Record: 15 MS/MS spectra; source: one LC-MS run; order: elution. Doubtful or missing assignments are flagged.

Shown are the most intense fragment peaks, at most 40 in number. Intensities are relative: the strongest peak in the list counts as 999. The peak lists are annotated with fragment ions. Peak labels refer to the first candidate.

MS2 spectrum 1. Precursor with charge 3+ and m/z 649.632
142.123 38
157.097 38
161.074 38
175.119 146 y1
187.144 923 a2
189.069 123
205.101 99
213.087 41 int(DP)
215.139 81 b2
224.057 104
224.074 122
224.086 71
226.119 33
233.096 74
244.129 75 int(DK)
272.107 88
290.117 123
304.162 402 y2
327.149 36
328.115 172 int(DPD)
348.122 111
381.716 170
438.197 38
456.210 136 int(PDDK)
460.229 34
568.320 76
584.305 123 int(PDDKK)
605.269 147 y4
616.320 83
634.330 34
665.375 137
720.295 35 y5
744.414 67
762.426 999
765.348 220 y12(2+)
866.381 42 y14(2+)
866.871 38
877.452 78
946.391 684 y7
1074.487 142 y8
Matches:
* TISDPDDKKPEDWDER via the M+1 peak [99%]

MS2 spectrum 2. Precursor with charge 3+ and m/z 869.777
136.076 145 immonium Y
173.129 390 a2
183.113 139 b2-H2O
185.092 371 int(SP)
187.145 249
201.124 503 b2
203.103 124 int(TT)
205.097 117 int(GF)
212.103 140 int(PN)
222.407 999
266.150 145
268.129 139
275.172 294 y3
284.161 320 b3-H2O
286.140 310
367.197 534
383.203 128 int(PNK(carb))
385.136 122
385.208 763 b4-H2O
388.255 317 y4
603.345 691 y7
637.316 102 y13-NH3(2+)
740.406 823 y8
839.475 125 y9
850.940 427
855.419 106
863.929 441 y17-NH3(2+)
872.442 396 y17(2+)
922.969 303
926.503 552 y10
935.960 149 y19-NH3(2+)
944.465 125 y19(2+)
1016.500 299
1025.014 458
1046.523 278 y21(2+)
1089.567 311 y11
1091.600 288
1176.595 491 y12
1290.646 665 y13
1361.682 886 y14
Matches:
* VTTTIGFGSPNK(carb)ANSYSVHGSALGAK [85%]

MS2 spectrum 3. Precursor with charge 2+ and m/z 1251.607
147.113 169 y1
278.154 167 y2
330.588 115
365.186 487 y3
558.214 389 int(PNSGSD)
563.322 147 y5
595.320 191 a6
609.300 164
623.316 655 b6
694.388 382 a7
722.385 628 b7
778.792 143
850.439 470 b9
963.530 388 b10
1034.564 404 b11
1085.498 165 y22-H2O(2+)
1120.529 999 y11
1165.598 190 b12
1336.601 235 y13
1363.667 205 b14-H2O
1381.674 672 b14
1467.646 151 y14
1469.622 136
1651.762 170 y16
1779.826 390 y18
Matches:
* LISGDHVGALAMSEPNSGSDVVSMK via the M+1 peak [90%]

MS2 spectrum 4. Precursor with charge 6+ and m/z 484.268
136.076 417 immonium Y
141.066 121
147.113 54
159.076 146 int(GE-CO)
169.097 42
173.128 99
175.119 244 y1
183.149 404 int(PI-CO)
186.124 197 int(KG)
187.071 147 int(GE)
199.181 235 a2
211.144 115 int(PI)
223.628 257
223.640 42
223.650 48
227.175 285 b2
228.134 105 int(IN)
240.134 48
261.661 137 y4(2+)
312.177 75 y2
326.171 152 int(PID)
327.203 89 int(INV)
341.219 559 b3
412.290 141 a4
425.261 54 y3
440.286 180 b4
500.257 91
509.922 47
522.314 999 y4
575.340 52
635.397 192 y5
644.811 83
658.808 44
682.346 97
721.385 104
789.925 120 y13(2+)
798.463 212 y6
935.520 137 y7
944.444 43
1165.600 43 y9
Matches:
* IINVLGEPIDEKGDLKTEHYLPIHR via the M+1 peak [99%]

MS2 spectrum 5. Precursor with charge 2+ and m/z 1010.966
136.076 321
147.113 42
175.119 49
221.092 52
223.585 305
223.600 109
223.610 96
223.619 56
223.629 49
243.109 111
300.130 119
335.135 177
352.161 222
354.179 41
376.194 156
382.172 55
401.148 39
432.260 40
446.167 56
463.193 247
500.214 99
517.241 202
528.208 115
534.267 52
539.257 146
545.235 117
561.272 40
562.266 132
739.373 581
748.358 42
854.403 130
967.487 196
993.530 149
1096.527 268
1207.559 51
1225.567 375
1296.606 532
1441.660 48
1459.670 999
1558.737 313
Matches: unknown

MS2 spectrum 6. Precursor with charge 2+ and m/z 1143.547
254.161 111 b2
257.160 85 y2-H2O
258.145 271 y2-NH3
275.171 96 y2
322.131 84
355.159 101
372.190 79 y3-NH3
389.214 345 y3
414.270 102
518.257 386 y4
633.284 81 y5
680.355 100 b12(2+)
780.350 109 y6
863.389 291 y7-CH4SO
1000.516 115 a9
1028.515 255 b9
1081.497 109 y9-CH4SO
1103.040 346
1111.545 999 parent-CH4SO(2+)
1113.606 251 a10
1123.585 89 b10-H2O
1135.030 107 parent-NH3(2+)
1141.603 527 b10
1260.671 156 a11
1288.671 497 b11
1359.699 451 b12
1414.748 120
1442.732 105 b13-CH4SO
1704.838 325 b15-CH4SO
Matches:
* RPGGPIE(cam)TYLFAM(ox)FDENQK [65%]

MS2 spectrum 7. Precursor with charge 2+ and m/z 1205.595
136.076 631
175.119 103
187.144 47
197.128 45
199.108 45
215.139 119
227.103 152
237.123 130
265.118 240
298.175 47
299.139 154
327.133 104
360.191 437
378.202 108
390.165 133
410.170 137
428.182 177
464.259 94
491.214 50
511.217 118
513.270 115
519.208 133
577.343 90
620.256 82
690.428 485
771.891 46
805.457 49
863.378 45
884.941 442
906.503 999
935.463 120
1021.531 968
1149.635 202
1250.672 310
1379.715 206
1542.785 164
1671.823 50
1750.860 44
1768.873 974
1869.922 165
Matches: no reliable match

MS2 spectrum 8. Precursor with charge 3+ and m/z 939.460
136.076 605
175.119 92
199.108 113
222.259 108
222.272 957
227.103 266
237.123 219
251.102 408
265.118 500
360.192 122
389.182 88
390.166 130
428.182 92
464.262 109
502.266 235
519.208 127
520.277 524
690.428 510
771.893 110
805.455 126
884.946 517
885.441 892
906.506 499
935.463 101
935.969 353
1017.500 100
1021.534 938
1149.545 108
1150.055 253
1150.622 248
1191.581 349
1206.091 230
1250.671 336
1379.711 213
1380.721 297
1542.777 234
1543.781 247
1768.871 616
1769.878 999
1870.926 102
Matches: no peptide assigned

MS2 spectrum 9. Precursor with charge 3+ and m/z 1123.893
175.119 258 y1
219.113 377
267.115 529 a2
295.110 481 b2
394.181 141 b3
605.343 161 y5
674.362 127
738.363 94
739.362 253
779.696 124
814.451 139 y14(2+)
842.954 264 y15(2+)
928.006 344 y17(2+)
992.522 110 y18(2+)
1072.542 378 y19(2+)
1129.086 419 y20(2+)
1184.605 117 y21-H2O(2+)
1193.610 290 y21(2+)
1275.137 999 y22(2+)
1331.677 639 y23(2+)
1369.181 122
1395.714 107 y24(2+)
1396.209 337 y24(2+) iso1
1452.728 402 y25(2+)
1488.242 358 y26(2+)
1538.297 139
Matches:
* YMVANQLYELC(cam)EAVGPEPTRTELVPAYVR via the M+1 peak [99%]

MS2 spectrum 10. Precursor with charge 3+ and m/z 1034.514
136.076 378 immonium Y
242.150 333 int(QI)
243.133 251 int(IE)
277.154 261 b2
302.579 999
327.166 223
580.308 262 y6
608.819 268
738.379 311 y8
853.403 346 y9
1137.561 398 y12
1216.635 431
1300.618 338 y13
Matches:
* LYASQGGPVILSQIENEYGNIDSAYGAAAK via the M+2 peak [55%]

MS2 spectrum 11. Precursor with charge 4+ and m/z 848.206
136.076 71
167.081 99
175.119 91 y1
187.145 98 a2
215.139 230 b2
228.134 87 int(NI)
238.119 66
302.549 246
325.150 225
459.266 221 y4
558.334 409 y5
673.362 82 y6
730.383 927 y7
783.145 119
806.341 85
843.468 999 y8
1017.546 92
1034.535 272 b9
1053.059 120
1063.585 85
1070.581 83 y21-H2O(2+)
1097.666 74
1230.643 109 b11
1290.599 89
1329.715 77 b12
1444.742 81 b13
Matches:
* TLMNIFDKAPVVDKDVFVAPSASVIGDVQVGR via the M+2 peak [65%]
* TLMNVFDKAPVVDKDVFVAPSASIIGDVQVGR via the M+2 peak [20%]
Another sequence also explains some of the peaks.

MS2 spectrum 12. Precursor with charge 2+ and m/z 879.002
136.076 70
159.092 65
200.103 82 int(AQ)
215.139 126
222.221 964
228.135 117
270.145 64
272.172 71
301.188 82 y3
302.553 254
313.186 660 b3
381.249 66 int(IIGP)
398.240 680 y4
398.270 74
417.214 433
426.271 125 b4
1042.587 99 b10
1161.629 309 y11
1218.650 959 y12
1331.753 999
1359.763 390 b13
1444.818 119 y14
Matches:
* IAQIIGPVLDVAFPPGK plus a sodium ion in place of a proton (+21.982 Da), site not determined [40%]

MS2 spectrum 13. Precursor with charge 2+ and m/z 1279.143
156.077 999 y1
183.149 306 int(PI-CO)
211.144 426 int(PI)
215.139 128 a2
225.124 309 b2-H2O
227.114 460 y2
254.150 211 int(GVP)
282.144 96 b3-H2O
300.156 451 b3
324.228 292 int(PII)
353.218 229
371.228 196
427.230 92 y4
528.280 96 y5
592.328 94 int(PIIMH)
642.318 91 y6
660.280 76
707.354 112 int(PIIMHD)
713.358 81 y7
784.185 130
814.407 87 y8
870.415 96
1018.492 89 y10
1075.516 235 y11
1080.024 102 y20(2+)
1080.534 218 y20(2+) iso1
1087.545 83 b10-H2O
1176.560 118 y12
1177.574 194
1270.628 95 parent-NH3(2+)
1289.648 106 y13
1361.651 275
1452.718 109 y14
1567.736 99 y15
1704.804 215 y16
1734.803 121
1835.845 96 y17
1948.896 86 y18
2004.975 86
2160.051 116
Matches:
* ELGVPIIMHDYLTGGFTANTSLAH [99%]

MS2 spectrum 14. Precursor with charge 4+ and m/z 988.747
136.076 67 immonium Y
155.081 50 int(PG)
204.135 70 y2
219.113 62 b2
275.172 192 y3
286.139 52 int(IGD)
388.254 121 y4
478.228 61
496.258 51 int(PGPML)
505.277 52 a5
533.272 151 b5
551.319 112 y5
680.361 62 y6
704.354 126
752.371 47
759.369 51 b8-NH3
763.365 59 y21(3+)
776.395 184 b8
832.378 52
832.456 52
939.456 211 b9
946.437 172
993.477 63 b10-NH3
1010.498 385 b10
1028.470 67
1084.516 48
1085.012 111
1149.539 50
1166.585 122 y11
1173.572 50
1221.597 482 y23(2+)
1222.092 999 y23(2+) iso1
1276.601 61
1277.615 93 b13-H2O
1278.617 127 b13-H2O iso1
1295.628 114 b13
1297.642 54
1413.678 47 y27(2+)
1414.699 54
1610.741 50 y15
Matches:
* FATNVSGVYAIGDVIPGPMLAHKAEEDGVAC(cam)VEYIAGK via the M+3 peak [90%]

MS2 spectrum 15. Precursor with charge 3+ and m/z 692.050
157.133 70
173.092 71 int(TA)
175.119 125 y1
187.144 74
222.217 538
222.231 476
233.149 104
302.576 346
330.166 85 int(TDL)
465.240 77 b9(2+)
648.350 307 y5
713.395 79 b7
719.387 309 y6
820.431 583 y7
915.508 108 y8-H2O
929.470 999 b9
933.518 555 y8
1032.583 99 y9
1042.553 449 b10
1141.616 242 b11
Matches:
* LRN(deam)GVTATDLVLTATQMLR [80%]

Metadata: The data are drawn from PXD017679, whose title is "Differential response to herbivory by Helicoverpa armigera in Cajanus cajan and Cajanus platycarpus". The sample was obtained from Cajanus cajan. Conditions of this sample: material: leaf. enzyme=trypsin. Measurements were performed with Q Exactive HF as the instrument.